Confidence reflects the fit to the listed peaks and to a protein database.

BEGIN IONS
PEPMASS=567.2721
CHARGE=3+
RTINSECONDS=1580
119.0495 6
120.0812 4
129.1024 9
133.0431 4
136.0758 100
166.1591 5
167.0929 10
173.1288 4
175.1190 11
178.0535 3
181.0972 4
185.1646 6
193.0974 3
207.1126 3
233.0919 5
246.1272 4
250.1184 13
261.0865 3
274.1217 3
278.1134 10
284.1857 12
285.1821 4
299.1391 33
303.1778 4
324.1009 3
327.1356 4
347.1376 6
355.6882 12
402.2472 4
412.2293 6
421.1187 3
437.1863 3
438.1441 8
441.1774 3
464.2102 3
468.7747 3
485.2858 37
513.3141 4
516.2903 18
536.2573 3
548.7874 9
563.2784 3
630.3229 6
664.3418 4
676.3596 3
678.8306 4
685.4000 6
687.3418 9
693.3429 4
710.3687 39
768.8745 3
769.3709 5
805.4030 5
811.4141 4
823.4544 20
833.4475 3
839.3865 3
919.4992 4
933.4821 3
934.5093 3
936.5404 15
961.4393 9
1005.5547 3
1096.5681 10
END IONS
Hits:
1. YYNYC(cam)LIH(cam)NVQR, 90%
Calculated monoisotopic mass: 1698.7937 Da
Precursor error: +0.5 ppm
Intensity explained: 67%
Bonds covered: 11 of 11
Ion assignments:
mz,ion
175.1190,y1
303.1778,y2
402.2472,y3
516.2903,y4
710.3687,y5
355.6882,y5(2+)
823.4544,y6
412.2293,y6(2+)
936.5404,y7
468.7747,y7(2+)
1096.5681,y8
548.7874,y8(2+)
630.3229,y9(2+)
687.3418,y10(2+)
768.8745,y11(2+)
327.1356,b2
441.1774,b3
693.3429,y5-17
678.8306,y10-17(2+)
299.1391,a2
246.1272,internal-C(cam)L-28
250.1184,internal-YN-28
274.1217,internal-C(cam)L
278.1134,internal-YN
324.1009,internal-YC(cam)
437.1863,internal-YC(cam)L
438.1441,internal-NYC(cam)
536.2573,internal-H(cam)NVQ
133.0431,imm C(cam)
136.0758,imm Y
769.3709,y11(2+) M+1

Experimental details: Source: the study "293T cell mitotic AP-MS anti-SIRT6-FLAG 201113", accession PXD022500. The material is from Homo sapiens. Recorded for this sample: strain: HEK293T; material: cells; treatment: paclitaxel (mitotic arrest); time: mitosis; medium: DMEM with 10% fetal bovine serum; extract: anti-FLAG immunoprecipitation, in-gel digest. The protease used was trypsin. The peptide ions were fragmented by HCD; the mass spectrometer was Q Exactive HF.